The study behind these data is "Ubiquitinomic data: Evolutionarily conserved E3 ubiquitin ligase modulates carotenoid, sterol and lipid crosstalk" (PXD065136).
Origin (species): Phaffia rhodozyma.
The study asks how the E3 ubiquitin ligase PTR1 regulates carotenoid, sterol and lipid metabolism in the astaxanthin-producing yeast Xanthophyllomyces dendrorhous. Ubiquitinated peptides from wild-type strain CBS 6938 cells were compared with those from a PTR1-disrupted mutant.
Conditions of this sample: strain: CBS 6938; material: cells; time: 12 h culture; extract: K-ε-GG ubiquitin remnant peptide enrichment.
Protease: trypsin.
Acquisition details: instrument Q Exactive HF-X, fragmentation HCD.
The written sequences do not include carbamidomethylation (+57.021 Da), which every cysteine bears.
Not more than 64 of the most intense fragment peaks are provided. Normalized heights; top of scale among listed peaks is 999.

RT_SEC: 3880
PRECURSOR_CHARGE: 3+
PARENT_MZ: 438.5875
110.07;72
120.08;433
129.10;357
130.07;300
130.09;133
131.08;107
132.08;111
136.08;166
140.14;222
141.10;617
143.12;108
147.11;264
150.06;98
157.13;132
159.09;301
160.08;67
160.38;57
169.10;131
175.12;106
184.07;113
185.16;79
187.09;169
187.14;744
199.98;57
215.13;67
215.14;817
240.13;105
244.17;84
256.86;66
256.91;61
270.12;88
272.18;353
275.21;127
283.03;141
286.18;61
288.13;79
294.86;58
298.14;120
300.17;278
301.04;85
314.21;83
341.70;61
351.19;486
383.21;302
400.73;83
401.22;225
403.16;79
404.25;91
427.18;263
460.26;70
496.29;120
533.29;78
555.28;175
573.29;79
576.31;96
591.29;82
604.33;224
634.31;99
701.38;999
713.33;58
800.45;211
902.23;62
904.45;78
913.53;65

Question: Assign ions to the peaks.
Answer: 147.11 [y1 +K], 275.21 [y2 +K], 404.25 [y3 +E], 533.29 [y4 +E], 604.33 [y5 +A], 701.38 [y6 +P], 351.19 [y6++], 800.45 [y7 +V], 400.73 [y7++], 913.53 [y8 +L], 300.17 [b2 +LW], 401.22 [b3 +T], 129.10 [y1-H2O], 130.09 [y1-NH3], 383.21 [b3-H2O], 496.29 [b4-H2O], 272.18 [a2], 298.14 [int(PAE)], 314.21 [int(TLV)], 427.18 [int(PAEE)], 555.28 [int(PAEEK)], 159.09 [imm W]

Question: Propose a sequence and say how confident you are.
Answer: {"LWTLVPAEEKK": 0.99}

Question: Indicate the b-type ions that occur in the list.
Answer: b2 and b3.